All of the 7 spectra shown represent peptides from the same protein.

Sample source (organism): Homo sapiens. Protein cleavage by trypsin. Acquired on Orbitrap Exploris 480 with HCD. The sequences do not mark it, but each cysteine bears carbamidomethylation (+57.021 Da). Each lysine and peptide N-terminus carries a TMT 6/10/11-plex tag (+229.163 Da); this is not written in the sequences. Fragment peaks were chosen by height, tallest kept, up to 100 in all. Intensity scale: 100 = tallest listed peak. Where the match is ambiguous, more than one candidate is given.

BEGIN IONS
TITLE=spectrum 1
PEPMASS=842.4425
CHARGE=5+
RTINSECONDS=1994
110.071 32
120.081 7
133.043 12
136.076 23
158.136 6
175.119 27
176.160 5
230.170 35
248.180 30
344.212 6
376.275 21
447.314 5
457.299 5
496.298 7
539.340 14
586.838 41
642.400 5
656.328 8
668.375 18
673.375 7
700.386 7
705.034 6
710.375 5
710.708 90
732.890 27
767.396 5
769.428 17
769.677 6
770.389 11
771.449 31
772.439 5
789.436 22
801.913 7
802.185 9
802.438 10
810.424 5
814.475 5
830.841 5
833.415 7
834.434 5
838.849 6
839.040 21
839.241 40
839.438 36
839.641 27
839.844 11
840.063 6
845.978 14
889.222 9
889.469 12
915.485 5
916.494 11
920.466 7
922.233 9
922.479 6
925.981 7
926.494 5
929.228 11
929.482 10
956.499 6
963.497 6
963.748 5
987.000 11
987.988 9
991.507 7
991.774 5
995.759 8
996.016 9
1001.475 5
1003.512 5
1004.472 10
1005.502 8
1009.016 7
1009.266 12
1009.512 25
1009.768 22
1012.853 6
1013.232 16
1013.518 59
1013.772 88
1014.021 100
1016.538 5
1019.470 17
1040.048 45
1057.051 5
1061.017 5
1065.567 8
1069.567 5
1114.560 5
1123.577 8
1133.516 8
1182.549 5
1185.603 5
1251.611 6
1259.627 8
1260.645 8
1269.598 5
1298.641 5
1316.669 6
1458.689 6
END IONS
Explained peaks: 710.708 = y16 3+, 1040.048 = b13 2+, 586.838 = b6 2+, 839.241 = precursor-NH3 5+ isotope, 839.438 = precursor-NH3 5+ 2nd isotope, 230.170 = whole tag, 110.071 = Imm-H, 732.890 = b8 2+, 175.119 = y1, 839.641 = precursor-NH3 5+ 3rd isotope, 136.076 = Imm-Y, 789.436 = b9 2+, 839.040 = precursor-NH3 5+, 668.375 = b7 2+, 845.978 = b10 2+, 133.043 = Imm-C(cam), 1004.472 = y8, 1065.567 = y16 2+, 1133.516 = y9, 1259.627 = y19 2+, 656.328 = y5, 496.298 = y4, 700.386 = b4, 925.981 = b11 2+, 344.212 = b1, 1458.689 = y12, 1012.853 = y23 3+, 838.849 = precursor-H2O 5+, 457.299 = b2, 1057.051 = y16-NH3 2+, 915.485 = y21 3+, 1114.560 = y17-NH3 2+
Peptide call: NLNEKDYELLCLDGTRKPVEEYANCHLAR [firm, 99%]

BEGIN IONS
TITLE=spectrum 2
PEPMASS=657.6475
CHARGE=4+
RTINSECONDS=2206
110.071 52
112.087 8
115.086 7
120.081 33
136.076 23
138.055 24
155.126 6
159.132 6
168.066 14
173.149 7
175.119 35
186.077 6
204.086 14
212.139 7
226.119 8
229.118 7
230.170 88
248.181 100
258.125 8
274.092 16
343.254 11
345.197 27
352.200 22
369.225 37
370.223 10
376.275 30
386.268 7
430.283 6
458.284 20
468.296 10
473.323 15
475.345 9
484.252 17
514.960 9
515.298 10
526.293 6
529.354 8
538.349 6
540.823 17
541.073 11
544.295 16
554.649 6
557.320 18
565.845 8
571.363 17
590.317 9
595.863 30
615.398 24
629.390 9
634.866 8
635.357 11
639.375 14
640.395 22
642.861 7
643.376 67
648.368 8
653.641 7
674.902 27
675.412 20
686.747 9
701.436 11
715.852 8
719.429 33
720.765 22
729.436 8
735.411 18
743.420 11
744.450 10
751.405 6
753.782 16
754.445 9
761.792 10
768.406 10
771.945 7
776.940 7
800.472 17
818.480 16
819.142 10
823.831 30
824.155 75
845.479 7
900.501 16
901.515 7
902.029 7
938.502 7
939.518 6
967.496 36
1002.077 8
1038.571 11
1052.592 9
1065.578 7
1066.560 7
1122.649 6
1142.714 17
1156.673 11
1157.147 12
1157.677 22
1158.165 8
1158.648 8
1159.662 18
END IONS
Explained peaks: 230.170 = whole tag, 110.071 = Imm-H, 369.225 = y3, 175.119 = y1, 120.081 = Imm-F, 719.429 = y11 2+, 595.863 = b6 2+, 345.197 = b1, 674.902 = b8 2+, 352.200 = y3-NH3, 640.395 = y9 2+, 720.765 = b13 3+, 458.284 = b2, 1142.714 = y8, 571.363 = b3, 753.782 = b14 3+, 818.480 = b16 3+, 639.375 = b7 2+, 743.420 = b9 2+, 468.296 = y4, 515.298 = b10 3+ isotope, 761.792 = y16 3+, 514.960 = b10 3+, 112.087 = Imm-R-NH3, 529.354 = b5-H2O 2+, 902.029 = b12 2+, 771.945 = b10 2+, 776.940 = y12 2+, 845.479 = b11 2+, 538.349 = b5 2+, 430.283 = a2
Peptide call: DLLFKDSAHGFLKVPPR [firm, 99%]

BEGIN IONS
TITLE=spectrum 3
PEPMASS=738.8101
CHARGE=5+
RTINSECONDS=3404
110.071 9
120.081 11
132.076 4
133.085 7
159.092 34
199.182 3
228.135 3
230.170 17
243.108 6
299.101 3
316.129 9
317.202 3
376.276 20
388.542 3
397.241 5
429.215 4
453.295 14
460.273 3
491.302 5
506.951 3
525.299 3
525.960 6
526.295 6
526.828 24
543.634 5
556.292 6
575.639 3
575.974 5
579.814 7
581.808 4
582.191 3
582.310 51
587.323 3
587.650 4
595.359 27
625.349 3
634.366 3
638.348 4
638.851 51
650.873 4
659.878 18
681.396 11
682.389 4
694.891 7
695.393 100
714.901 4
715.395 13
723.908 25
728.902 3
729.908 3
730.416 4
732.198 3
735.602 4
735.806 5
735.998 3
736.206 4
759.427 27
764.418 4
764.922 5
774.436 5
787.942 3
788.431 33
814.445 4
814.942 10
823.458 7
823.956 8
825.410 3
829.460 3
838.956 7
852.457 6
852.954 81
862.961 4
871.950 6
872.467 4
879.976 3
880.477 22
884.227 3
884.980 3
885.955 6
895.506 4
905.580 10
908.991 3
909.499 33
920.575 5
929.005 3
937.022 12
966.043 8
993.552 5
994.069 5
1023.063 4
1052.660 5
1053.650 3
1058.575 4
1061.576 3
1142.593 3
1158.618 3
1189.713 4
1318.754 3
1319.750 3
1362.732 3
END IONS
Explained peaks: 695.393 = b9 2+, 852.954 = b11 2+, 582.310 = b7 2+, 638.851 = b8 2+, 159.092 = Imm-W, 788.431 = b10 2+, 909.499 = b12 2+, 595.359 = y6 2+, 759.427 = y9 2+, 723.908 = y8 2+, 526.828 = y5 2+, 880.477 = y11 2+, 376.276 = y1, 659.878 = y7 2+, 230.170 = whole tag, 453.295 = y4 2+, 715.395 = y8-NH3 2+, 937.022 = y12 2+, 120.081 = Imm-F, 814.942 = y10-NH3 2+, 905.580 = y4, 316.129 = internal WE, 110.071 = Imm-H, 823.956 = y10 2+ isotope, 966.043 = b13 2+, 823.458 = y10 2+, 243.108 = internal NQ, 397.241 = y6 3+, 993.552 = y13 2+, 1052.660 = y5, 491.302 = y2, 714.901 = y8-H2O 2+, 650.873 = y7-H2O 2+, 814.445 = y10-H2O 2+, 1023.063 = b14 2+, 429.215 = internal IWE, 1189.713 = y6, 587.323 = y11 3+, 1319.750 = y7 isotope, 317.202 = b1, 460.273 = b5 2+, 228.135 = internal LN, 1318.754 = y7
Peptide call: SMGGKEDLIWELLNQAQEHFGKDK [firm, 99%]

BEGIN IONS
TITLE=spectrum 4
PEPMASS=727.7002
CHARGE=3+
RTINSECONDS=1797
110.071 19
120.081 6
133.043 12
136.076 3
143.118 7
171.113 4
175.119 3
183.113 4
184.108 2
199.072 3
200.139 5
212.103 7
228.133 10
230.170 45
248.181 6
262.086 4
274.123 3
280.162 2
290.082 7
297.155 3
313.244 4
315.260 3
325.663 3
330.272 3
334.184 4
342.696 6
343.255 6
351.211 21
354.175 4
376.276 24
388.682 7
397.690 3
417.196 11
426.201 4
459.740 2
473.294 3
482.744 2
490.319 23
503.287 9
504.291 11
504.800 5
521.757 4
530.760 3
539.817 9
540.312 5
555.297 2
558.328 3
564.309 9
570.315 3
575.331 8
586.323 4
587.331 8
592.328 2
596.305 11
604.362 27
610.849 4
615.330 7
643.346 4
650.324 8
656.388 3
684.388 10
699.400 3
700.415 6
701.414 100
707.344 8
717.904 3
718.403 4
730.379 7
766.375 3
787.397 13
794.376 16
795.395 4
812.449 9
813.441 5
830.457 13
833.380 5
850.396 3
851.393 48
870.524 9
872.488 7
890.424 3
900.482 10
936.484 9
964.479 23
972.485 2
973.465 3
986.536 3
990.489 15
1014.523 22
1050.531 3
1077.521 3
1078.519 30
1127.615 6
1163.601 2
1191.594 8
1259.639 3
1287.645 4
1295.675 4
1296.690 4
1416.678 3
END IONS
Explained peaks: 701.414 = y4, 851.393 = b6, 230.170 = whole tag, 1078.519 = b8, 604.362 = y3, 376.276 = y1, 490.319 = y2, 964.479 = b7, 1014.523 = b8-CH4SO, 351.211 = y4 2+, 794.376 = b5, 990.489 = y6, 830.457 = y5, 787.397 = b6-CH4SO, 133.043 = Imm-C(cam), 684.388 = y4-NH3, 900.482 = b7-CH4SO, 228.133 = internal LN, 812.449 = y5-H2O, 503.287 = b2, 936.484 = a7, 707.344 = b4, 587.331 = y3-NH3, 650.324 = b3, 1191.594 = b9, 730.379 = b5-CH4SO, 212.103 = internal PN, 143.118 = internal GL-CO, 290.082 = internal CE, 1127.615 = b9-CH4SO, 343.255 = b1, 342.696 = y4-NH3 2+, 200.139 = internal LN-CO, 833.380 = b6-H2O, 586.323 = b3-CH4SO, 262.086 = internal CE-CO, 1287.645 = b10-CH4SO, 171.113 = internal GL, 643.346 = b4-CH4SO, 973.465 = y6-NH3, 766.375 = a5, 274.123 = internal LC, 473.294 = y2-NH3, 315.260 = a1, 1050.531 = a8, 1416.678 = b11-CH4SO, 972.485 = y6-H2O, 184.108 = internal PN-CO
Peptide call: LCM(ox)GSGLNLCEPNNK [firm, 99%]

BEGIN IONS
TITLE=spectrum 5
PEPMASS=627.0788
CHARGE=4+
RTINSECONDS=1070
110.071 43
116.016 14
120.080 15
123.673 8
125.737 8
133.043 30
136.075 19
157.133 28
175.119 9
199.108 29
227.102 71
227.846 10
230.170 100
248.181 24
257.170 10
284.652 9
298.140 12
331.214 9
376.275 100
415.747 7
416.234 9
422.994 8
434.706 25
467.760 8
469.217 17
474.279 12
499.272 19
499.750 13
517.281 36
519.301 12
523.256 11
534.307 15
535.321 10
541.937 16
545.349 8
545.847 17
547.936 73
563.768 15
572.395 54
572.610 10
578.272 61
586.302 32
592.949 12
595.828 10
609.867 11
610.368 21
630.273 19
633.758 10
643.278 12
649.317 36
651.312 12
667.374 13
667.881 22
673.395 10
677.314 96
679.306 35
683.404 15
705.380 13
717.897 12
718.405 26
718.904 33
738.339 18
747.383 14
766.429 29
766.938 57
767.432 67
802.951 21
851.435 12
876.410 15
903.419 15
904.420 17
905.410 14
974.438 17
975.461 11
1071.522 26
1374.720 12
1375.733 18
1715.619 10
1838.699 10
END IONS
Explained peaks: 376.275 = y1, 230.170 = whole tag, 677.314 = b4, 572.395 = y3, 517.281 = b3, 649.317 = a4, 133.043 = Imm-C(cam), 766.429 = y9 2+, 499.272 = b3-H2O, 974.438 = b7, 903.419 = b6, 667.374 = y7 2+, 298.140 = internal PEA, 717.897 = y8 2+, 609.867 = y6 2+, 416.234 = b2, 331.214 = a1, 545.349 = y5 2+
Peptide call: EGTCPEAPTDECKPVK [firm, 99%]

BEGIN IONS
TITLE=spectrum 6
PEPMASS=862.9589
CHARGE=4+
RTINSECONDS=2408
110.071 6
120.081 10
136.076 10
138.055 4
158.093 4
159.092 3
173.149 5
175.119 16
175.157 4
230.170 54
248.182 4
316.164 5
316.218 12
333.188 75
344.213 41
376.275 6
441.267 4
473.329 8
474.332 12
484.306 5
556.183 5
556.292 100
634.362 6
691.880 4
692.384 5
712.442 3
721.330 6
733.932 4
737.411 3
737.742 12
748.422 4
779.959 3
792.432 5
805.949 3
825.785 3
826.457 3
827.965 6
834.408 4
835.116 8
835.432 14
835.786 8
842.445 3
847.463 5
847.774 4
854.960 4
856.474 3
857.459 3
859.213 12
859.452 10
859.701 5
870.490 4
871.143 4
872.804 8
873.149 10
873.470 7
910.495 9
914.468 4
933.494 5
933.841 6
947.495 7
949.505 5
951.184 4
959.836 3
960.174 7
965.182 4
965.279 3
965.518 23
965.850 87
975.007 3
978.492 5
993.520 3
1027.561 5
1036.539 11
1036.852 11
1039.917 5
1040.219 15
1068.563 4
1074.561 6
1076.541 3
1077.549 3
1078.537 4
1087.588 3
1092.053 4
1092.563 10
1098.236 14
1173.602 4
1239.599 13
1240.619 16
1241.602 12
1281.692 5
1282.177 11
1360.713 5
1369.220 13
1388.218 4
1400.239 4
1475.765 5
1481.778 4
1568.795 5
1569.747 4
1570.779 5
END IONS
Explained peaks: 556.292 = b3, 333.188 = y3, 230.170 = whole tag, 344.213 = b1, 175.119 = y1, 1239.599 = y10, 316.218 = a1, 136.076 = Imm-Y, 947.495 = y8, 634.362 = b7 2+, 721.330 = y6, 316.164 = y3-NH3, 158.093 = y1-NH3, 441.267 = b2, 834.408 = y7, 965.182 = y20 3+, 159.092 = Imm-W, 1077.549 = y9 isotope, 1076.541 = y9, 737.411 = b13 3+
Peptide call: NPDPWAKNLNEKDYELLCLDGTR [firm, 99%]

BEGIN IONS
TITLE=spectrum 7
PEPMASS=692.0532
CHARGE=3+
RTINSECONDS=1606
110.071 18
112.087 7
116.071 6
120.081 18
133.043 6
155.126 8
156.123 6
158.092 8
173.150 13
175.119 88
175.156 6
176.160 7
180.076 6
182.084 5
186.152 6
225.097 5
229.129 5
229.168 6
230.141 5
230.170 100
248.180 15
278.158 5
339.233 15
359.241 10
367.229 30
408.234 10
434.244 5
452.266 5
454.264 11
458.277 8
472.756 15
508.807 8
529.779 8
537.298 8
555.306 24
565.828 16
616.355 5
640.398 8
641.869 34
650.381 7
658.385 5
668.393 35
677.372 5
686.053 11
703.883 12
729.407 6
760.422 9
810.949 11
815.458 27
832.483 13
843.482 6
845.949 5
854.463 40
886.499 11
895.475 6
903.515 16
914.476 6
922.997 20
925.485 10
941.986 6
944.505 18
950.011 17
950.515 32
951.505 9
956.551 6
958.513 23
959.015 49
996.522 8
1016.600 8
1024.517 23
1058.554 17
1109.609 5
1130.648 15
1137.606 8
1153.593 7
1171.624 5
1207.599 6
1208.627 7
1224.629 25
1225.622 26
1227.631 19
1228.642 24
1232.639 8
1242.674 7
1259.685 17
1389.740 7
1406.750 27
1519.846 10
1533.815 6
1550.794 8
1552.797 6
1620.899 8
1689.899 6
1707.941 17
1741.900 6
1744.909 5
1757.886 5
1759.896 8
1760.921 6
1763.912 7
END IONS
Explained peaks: 230.170 = whole tag, 175.119 = y1, 854.463 = y13 2+, 668.393 = b4, 950.515 = b13 2+, 367.229 = b1, 1406.750 = y10, 815.458 = b5, 1225.622 = b9-NH3, 555.306 = b3, 110.071 = Imm-H, 120.081 = Imm-F, 944.505 = b6, 1058.554 = b7, 1707.941 = y13, 1259.685 = y9, 903.515 = y6, 565.828 = y8 2+, 1130.648 = y8, 472.756 = b6 2+, 339.233 = a1, 832.483 = y5, 703.883 = y10 2+, 886.499 = y6-NH3, 686.053 = precursor-H2O 3+, 810.949 = y12 2+, 454.264 = b2, 408.234 = b5 2+, 1519.846 = y11, 760.422 = y11 2+, 1620.899 = y12, 537.298 = b3-H2O, 158.092 = y1-NH3, 508.807 = y7 2+, 640.398 = a4, 529.779 = b7 2+, 1016.600 = y7, 112.087 = Imm-R-NH3, 650.381 = b4-H2O, 1242.674 = b9, 1389.740 = y10-NH3, 1689.899 = y13-H2O, 278.158 = b3 2+, 845.949 = y13-NH3 2+, 452.266 = y6 2+, 1171.624 = b8
Peptide call: HSTIFENLANKADR [firm, 99%]

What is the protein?
Serotransferrin (TF, P02787).

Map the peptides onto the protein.
HSTIFENLANKADR (226-239), SMGGKEDLIWELLNQAQEHFGKDK (274-297), DLLFKDSAHGFLKVPPR (311-327), EGTCPEAPTDECKPVK (347-362), LCMGSGLNLCEPNNK (516-530), NPDPWAKNLNEKDYELLCLDGTR (565-587), NLNEKDYELLCLDGTRKPVEEYANCHLAR (572-600).

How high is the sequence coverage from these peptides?
The sequence coverage is 122 of 698 residues, equal to 17%.